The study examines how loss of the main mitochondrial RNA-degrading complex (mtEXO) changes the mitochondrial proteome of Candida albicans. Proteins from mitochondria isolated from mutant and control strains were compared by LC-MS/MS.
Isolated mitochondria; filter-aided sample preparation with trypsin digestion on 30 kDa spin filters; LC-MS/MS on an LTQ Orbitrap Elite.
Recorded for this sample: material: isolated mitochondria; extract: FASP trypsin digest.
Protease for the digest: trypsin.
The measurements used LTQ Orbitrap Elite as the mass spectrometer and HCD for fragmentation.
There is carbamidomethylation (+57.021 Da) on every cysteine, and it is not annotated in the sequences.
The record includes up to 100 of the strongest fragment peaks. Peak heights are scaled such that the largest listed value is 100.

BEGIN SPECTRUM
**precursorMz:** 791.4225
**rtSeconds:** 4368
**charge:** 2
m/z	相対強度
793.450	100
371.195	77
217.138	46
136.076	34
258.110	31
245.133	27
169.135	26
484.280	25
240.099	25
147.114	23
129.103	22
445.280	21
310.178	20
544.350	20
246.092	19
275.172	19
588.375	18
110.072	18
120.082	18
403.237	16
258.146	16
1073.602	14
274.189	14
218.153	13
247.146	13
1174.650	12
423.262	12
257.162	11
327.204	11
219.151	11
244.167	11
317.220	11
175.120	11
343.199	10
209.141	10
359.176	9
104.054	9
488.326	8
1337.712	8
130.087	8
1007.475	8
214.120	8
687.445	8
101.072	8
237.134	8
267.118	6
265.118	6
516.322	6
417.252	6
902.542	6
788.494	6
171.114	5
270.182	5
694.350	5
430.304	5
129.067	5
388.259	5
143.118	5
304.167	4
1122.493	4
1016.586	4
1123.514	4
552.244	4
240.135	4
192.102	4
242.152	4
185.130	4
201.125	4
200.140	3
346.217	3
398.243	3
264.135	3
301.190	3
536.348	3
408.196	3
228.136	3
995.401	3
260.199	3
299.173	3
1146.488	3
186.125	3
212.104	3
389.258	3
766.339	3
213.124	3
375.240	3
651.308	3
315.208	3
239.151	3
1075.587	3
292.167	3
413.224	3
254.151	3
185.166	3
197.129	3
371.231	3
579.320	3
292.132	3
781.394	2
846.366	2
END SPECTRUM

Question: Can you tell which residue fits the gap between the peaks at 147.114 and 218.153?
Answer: The gap comes to 71.039. The residue that fits is alanine (A), residue mass 71.037.

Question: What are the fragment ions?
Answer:
  147.114 y1
  218.153 y2
  317.220 y3
  430.304 y4
  588.375 y6
  687.445 y7
  788.494 y8
  902.542 y9
  1016.586 y10
  1073.602 y11
  1174.650 y12
  1337.712 y13
  245.133 b2
  408.196 b3
  129.103 y1-H2O
  130.087 y1-NH3
  200.140 y2-H2O
  201.125 y2-NH3
  579.320 y12-NH3(2+)
  217.138 a2
  240.135 internal-TVG-H2O
  258.146 internal-TVG
  371.231 internal-VGTI
  104.054 imm. M
  136.076 imm. Y

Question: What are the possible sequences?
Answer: IMYTGNNTVGTIVAK [almost certain, 99%]

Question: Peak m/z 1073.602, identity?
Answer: At m/z 1073.602: y11, corresponding to the last 11 residues (GNNTVGTIVAK), charge 1+.

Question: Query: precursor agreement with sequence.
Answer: The mass error is +4.6 ppm, as the calculated m/z is 791.4189.

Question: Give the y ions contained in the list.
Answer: y1, y2, y3, y4, y6, y7, y8, y9, y10, y11, y12 and y13.

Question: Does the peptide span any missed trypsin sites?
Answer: No.